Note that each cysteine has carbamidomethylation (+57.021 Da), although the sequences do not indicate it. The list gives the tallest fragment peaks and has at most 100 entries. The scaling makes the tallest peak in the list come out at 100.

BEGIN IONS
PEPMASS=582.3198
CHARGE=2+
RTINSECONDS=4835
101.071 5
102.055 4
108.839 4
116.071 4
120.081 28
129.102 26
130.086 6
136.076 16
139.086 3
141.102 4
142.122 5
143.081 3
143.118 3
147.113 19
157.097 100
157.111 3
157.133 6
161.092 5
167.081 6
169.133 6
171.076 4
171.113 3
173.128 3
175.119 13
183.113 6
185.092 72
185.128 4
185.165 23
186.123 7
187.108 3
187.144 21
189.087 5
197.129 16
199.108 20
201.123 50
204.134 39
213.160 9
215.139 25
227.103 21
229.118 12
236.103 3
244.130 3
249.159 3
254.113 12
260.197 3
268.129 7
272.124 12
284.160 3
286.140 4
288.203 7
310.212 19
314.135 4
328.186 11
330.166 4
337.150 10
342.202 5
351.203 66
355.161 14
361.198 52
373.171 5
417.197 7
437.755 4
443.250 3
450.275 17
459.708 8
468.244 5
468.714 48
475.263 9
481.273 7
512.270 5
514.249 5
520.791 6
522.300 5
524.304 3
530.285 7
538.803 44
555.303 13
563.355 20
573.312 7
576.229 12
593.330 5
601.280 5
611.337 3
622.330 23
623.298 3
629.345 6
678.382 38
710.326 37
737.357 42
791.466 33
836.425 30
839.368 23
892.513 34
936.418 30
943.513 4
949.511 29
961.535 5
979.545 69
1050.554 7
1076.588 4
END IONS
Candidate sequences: {"SPSTLDLVFGK": 0.99}
PTMs: none; Elemental formula: C53H86N12O17; Precursor error: +1.4 ppm; Explained intensity: 61%; Bond coverage: 10 of 10; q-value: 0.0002; Stretches of unproven order: none
Fragment annotation:
157.097  a2
185.092  b2
979.545  y9
351.203  y3
201.123  int LD-CO
538.803  y10^2+
204.134  y2
678.382  y6
892.513  y8
791.466  y7
120.081  Imm-F
129.102  y1-H2O
215.139  int TL
185.165  int LV-CO
187.144  int TL-CO
563.355  y5
147.113  y1
450.275  y4
197.129  int TL-H2O
355.161  b4-H2O
254.113  b3-H2O
272.124  b3
229.118  int LD
328.186  int DLV
213.160  int LV
530.285  y10-NH3^2+
481.273  y9-H2O^2+
268.129  int PST-H2O
186.123  y2-H2O
573.312  precursor-H2O^2+
417.197  int STLD
167.081  b2-H2O
130.086  y1-NH3
601.280  b6
342.202  int LDL
161.092  int ST-CO
514.249  int PSTLD
961.535  y9-H2O
468.244  b5-H2O
189.087  int ST
373.171  b4
171.076  int ST-H2O
286.140  int PST
437.755  y8-H2O^2+
330.166  int TLD
187.108  y2-NH3
443.250  int TLDL
244.130  a3

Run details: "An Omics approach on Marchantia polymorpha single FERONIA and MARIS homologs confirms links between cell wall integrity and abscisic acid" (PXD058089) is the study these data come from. Derived from Marchantia polymorpha. Enzyme: trypsin. These are HCD spectra acquired on Q Exactive Plus.